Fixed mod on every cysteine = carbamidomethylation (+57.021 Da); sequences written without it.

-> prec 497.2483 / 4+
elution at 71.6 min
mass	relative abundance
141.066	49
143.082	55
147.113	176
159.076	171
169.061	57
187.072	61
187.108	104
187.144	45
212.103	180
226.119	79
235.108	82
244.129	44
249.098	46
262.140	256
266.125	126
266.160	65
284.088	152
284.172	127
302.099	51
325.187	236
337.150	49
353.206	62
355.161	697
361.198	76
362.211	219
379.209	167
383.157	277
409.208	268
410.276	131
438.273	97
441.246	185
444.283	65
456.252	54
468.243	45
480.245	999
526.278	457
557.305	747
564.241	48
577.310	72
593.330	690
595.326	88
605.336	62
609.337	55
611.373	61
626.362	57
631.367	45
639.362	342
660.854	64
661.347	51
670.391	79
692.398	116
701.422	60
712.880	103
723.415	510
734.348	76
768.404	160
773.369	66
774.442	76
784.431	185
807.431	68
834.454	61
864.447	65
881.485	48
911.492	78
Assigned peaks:
  147.113 y_1
  444.283 y_4
  774.442 y_7
  911.492 y_8
  456.252 y_8++
  605.336 y_11++
  712.880 y_13++
  379.209 y_7-NH3++
  660.854 y_12-NH3++
  169.061 b_2-NH3
Rank 1: NANDFSQNALHSDKPSLK
Probability: 90%
Also possible: none close
Theoretical neutral mass: 1984.9603 Da | Error: +1.9 ppm | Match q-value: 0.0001 | Source protein: Flagellar hook-associated protein FlgL (DD751_01855, A0A496H724) | Protein positions: 674-691 | Protein's organism: Helicobacter pylori | Measured neutral mass: 1984.964 Da

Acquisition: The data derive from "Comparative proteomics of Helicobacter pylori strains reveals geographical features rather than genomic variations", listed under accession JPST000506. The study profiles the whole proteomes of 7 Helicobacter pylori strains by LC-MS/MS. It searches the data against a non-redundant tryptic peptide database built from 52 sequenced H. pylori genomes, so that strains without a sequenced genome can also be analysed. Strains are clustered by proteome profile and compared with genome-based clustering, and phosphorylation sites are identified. Sample conditions: organism: Helicobacter pylori. Protein cleavage by trypsin.